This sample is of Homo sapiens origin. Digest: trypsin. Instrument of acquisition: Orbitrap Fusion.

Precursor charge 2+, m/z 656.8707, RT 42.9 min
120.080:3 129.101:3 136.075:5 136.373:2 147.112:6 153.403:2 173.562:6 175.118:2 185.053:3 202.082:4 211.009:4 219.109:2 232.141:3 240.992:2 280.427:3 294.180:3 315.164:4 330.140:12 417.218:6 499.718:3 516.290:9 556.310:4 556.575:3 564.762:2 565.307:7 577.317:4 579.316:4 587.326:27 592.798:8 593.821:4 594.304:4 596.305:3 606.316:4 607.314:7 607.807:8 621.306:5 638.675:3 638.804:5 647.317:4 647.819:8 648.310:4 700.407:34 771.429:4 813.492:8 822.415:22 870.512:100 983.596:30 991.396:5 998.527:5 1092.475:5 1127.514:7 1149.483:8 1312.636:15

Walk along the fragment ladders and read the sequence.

Charge 2+ and m/z 656.8707 put the neutral mass of the precursor at 1311.727 Da.

Starting from water plus a proton (19.018), the y series reads from the C-terminus:
y1 175.118: +156.100 = R
y3 417.218: +242.100 = a gap that could be N + Q
y4 516.290: +99.072 = V
y5 587.326: +71.036 = A
y6 700.407: +113.081 = L/I
y7 813.492: +113.085 = L/I
y8 870.512: +57.020 = G
y9 983.596: +113.084 = L/I
Final y -> MH+: 329.14 = residues not identified by this step

b series, read from the N-terminus, beginning at a proton (1.007):
b2 202.082: +201.075 = a gap that could be N + S
b3 330.140: +128.058 = Q

From these steps alone: (201.075 Da)QLGLLAV(242.100 Da)R. L stands for leucine or isoleucine, which have the same mass.

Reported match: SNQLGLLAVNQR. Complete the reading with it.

SN weighs 201.075, for the gap of 201.075.
NQ weighs 242.102, for the gap of 242.100.
Calculated mass 1311.726 Da; observed 1311.727 Da.

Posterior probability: 99%
Assignments:
* 870.51 = y8
* 700.41 = y6
* 983.60 = y9
* 587.33 = y5
* 330.14 = b3
* 516.29 = y4
* 813.49 = y7
* 417.22 = y3
* 202.08 = b2
* 596.31 = b6-NH3
* 185.05 = b2-NH3
* 175.12 = y1